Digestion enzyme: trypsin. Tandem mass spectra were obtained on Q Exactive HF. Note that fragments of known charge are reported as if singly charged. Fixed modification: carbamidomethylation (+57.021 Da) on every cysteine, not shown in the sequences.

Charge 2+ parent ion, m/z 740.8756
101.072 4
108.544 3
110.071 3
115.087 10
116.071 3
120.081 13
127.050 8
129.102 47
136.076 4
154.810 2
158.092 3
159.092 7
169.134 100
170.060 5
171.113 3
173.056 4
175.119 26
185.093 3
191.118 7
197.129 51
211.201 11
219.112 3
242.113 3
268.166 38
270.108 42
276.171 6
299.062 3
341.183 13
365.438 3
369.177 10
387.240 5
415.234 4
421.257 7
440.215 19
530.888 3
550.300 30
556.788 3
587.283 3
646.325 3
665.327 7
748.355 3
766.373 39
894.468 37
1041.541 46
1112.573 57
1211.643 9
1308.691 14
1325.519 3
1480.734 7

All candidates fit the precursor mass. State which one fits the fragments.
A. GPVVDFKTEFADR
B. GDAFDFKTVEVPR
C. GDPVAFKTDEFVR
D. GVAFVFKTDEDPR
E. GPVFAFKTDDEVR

Choose C, GDPVAFKTDEFVR. Matched b and y ion counts: 1 for A, 3 for B, 16 for C, 1 for D and 1 for E.

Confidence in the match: confident, 99%
Annotated peaks:
169.134,internal-PV-CO
1112.573,y9
197.129,internal-PV
1041.541,y8
270.108,b3
766.373,y6
268.166,internal-PVA
894.468,y7
550.300,y4
175.119,y1
440.215,b5
1308.691,y11
120.081,F immonium
341.183,a4
369.177,b4
1211.643,y10
665.327,y5
1480.734,precursor
191.118,internal-AF-CO
421.257,y3
276.171,internal-FK
415.234,internal-PVAF
173.056,b2
242.113,a3
158.092,y1-NH3
587.283,b6
219.112,internal-AF
171.113,internal-VA
748.355,y6-H2O
556.788,y9++